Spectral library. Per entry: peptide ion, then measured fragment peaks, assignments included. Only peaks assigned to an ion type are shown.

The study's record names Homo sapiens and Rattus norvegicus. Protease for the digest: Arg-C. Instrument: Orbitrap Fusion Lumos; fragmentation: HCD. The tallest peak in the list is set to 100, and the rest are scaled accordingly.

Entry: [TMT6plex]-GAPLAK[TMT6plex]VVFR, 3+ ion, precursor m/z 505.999
120.080	16	imm F
158.091	17	y1-NH3
175.118	74	y1
230.170	100	whole tag
287.191	22	b1
305.161	16	y2-NH3
330.237	29	a2
358.229	74	b2
498.835	79	b6++
548.372	46	b7++
568.368	32	b4
579.882	29	y8++
597.909	34	b8++
639.414	25	b5
671.440	17	b9++
Estimated confidence: 0.99